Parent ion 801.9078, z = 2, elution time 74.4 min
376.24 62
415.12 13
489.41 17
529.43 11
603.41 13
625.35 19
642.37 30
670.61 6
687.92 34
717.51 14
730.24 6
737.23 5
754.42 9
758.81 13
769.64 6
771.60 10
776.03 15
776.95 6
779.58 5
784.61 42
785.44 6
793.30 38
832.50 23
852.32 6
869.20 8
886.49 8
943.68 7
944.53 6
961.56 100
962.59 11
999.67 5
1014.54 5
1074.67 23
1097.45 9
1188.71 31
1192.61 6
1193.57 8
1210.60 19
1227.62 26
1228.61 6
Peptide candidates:
  NNWNIEDNNIK[+229.1629], probability 99%
Molecular formula: C66[13C]4H108N19[15N]O23 | Error: +0.6 ppm | Matched intensity: 76% | Protein match: Copper-transporting ATPase 1 (ATP7A, Q04656) | Position in protein: 1133-1143 | Neutral mass: 1601.801 Da
Ion assignments:
376.24,y1
489.41,y2
603.41,y3
717.51,y4
832.50,y5
961.56,y6
1074.67,y7
1188.71,y8
687.92,y9^2
415.12,b3
529.43,b4
642.37,b5
886.49,b7
1227.62,b10
943.68,y6-H2O
625.35,b5-NH3
754.42,b6-NH3
1097.45,b9-NH3
1210.60,b10-NH3
793.30,prec-H2O^2
962.59,y6+i
1228.61,b10+i

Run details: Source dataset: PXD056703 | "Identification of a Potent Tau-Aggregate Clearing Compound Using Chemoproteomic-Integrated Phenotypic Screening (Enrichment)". The sample material stems from Homo sapiens. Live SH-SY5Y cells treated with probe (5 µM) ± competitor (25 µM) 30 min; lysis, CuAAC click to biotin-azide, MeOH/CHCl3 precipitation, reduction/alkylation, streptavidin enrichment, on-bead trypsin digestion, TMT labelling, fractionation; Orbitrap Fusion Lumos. Experimental condition: strain: SH-SY5Y; material: cell lysate; extract: streptavidin enrichment of probe-labelled proteins. The peptides come from proteins digested with trypsin. Data were collected with CID fragmentation on Orbitrap Fusion Lumos. Low-resolution MS/MS; allow 0.5 m/z on fragment masses.